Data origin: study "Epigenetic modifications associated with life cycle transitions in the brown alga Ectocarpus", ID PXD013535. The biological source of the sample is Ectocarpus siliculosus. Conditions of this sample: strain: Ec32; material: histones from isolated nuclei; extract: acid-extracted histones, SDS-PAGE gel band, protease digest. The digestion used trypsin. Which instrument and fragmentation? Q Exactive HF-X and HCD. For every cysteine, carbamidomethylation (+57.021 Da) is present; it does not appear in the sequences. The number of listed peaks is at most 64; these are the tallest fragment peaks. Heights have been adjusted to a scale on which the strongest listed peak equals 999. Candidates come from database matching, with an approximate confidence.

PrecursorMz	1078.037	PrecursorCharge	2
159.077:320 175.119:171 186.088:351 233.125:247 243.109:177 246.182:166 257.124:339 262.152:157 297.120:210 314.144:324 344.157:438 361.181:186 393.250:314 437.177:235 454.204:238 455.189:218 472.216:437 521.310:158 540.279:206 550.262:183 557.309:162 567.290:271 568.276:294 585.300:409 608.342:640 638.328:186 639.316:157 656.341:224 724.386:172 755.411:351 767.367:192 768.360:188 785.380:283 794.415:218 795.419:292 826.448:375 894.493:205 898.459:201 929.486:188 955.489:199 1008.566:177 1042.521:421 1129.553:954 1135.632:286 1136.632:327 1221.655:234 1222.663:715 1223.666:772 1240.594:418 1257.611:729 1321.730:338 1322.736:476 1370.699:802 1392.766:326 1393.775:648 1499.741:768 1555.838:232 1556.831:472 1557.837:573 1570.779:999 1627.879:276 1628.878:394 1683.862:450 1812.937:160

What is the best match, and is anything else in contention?
SAGQQLAELQSSEAFSQFVK
Confidence in the match: 0.99

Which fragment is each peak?
246.182 -> y2; 393.250 -> y3; 521.310 -> y4; 608.342 -> y5; 755.411 -> y6; 826.448 -> y7; 955.489 -> y8; 1042.521 -> y9; 1129.553 -> y10; 1257.611 -> y11; 1370.699 -> y12; 1499.741 -> y13; 1570.779 -> y14; 1683.862 -> y15; 159.077 -> b2; 344.157 -> b4; 472.216 -> b5; 585.300 -> b6; 656.341 -> b7; 785.380 -> b8; 898.459 -> b9; 1240.594 -> y11-NH3; 454.204 -> b5-H2O; 455.189 -> b5-NH3; 567.290 -> b6-H2O; 568.276 -> b6-NH3; 638.328 -> b7-H2O; 639.316 -> b7-NH3; 767.367 -> b8-H2O; 768.360 -> b8-NH3; 557.309 -> a6; 186.088 -> int(GQ); 257.124 -> int(QQ); 314.144 -> int(GQQ)